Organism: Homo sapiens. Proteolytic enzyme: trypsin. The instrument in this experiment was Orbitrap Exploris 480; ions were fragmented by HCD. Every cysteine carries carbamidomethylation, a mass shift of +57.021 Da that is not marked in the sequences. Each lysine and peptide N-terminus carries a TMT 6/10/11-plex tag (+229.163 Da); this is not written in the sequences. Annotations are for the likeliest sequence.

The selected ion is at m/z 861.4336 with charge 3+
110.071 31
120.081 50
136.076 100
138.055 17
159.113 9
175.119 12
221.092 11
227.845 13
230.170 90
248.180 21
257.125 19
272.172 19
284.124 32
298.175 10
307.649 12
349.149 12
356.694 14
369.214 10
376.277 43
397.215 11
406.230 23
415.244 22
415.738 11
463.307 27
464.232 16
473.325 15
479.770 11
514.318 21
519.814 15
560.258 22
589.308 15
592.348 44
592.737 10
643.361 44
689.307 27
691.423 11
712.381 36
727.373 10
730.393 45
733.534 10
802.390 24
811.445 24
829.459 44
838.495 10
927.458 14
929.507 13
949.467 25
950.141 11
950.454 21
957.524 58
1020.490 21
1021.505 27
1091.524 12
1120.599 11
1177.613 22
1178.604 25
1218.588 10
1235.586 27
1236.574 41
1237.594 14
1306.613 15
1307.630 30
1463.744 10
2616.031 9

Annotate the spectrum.
175.119 y1 +R; 272.172 y2 +P; 560.258 y4 +CQ; 689.307 y5 +E; 802.390 y6 +L; 949.467 y7 +F; 1020.490 y8 +A; 1091.524 y9 +A; 1235.586 y11 +GS; 1306.613 y12 +A; 415.244 b2 +NA; 514.318 b3 +V; 643.361 b4 +E; 730.393 b5 +S; 829.459 b6 +V; 957.524 b7 +Q; 1120.599 b8 +Y; 1177.613 b9 +G; 712.381 b5-H2O; 811.445 b6-H2O; 221.092 YG internal; 349.149 QYG internal; 120.081 immonium F; 136.076 immonium Y; 230.170 tag ion

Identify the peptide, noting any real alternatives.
{"NAVESVQYGVAGSAAFLECQPR": "99%"}

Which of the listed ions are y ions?
y1, y2, y4, y5, y6, y7, y8, y9, y11 and y12.